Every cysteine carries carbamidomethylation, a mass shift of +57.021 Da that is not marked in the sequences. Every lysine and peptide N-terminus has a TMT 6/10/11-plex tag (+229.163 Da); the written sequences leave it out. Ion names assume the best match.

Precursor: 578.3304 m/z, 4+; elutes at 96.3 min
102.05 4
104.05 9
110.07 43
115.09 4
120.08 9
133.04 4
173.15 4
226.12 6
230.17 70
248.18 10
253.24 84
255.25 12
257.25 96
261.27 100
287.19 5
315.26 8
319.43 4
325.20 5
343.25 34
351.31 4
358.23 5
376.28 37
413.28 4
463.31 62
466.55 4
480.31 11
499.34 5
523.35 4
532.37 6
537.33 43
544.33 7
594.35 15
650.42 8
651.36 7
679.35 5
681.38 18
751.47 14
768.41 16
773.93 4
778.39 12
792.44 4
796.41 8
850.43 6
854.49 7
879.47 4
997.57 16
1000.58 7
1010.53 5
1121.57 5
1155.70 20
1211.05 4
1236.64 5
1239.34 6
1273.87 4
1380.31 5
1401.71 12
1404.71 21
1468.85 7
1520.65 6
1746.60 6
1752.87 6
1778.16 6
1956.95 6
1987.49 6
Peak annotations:
376.28 y1
463.31 y2
594.35 y3
681.38 y4
768.41 y5
1010.53 y7
343.25 b1
480.31 b2
537.33 b3
650.42 b4
751.47 b5
1121.57 y8-NH3
315.26 a1
325.20 int(PAR)
679.35 int(PARPQE)
102.05 Imm-E
104.05 Imm-M
110.07 Imm-H
230.17 tag ion
Putative peptide: LHGLTPARPQELSSMSK
Match confidence: 99%
Chemical formula: C95[13C]8H174N26[15N]2O29S; Calculated mass: 2309.2931 Da; Precursor mass error: -0.3 ppm; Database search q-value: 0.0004; Protein match: Large ribosomal subunit protein eL34 (MGAL_10B086168, A0A8B6DFH3); Residues: 74-90; Organism: Mytilus galloprovincialis

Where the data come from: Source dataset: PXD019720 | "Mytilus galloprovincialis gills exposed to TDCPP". The specimen is from Mytilus galloprovincialis. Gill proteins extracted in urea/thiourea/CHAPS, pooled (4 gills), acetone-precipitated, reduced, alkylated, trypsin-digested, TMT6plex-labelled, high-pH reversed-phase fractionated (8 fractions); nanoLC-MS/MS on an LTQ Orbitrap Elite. Recorded for this sample: run type: fraction series; material: gills; mixed conditions: control, solvent control (acetone) and TDCPP 10 µg/L at 7 and 28 days; extract: high pH reversed-phase peptide fraction; fraction: fraction 7. Enzyme: trypsin. MS/MS acquired on LTQ Orbitrap Elite.